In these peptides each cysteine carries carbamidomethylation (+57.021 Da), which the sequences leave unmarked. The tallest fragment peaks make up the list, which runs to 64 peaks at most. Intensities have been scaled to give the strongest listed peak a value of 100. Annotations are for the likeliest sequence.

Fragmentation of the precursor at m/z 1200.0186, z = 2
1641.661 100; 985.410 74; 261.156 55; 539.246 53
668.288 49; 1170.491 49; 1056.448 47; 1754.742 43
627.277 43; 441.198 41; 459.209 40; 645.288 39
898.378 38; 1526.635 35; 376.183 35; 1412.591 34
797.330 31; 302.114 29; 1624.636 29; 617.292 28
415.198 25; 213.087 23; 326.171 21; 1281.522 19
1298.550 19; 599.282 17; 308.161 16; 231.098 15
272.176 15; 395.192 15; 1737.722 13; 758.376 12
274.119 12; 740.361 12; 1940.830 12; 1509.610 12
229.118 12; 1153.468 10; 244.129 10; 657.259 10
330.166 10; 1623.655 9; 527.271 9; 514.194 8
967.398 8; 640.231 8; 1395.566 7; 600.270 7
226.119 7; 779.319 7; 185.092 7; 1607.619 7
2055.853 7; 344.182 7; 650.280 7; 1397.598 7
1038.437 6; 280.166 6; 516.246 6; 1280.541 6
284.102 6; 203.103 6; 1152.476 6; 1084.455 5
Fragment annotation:
| m/z | ion |
|---|---|
| 203.10 | a2+ |
| 213.09 | b2-H2O+ |
| 229.12 | int. LD |
| 231.10 | b2+ |
| 244.13 | y2-NH3+ |
| 261.16 | y2+ |
| 274.12 | int. DW-CO |
| 302.11 | int. DW |
| 326.17 | b3-H2O+ |
| 330.17 | int. TLD |
| 344.18 | b3+ |
| 376.18 | y3+ |
| 415.20 | int. LDW |
| 441.20 | b4-H2O+ |
| 459.21 | b4+ |
| 516.25 | int. TLDW |
| 539.25 | y4+ |
| 617.29 | a5+ |
| 627.28 | b5-H2O+ |
| 645.29 | b5+ |
| 650.28 | y5-H2O+ |
| 668.29 | y5+ |
| 740.36 | b6-H2O+ |
| 758.38 | b6+ |
| 779.32 | y6-H2O+ |
| 797.33 | y6+ |
| 898.38 | y7+ |
| 967.40 | y8-H2O+ |
| 985.41 | y8+ |
| 1038.44 | y9-H2O+ |
| 1056.45 | y9+ |
| 1084.46 | b9-NH3+ |
| 1152.48 | y10-H2O+ |
| 1153.47 | y10-NH3+ |
| 1170.49 | y10+ |
| 1280.54 | y11-H2O+ |
| 1281.52 | y11-NH3+ |
| 1298.55 | y11+ |
| 1395.57 | y12-NH3+ |
| 1397.60 | b12-NH3+ |
| 1412.59 | y12+ |
| 1509.61 | y13-NH3+ |
| 1526.64 | y13+ |
| 1623.66 | y14-H2O+ |
| 1624.64 | y14-NH3+ |
| 1641.66 | y14+ |
| 1737.72 | y15-NH3+ |
| 1754.74 | y15+ |
| 1940.83 | y16+ |
| 2055.85 | y17+ |
Matches: {"ETLDWIDNNQNASTEEYDNK": 0.99}
Modifications: none
Elemental formula: C100H147N27O42
Calculated monoisotopic mass: 2398.0197 Da
Error: +1.2 ppm
Bonds covered: 17 of 19
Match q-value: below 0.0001
Protein: Heat shock protein 70, putative (EHI_052860, C4M3S5)
Position in protein: 578-597

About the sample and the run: Species of origin: Entamoeba histolytica HM-1:IMSS. The peptides come from proteins digested with trypsin. Tandem mass spectra were obtained on Orbitrap Fusion Lumos.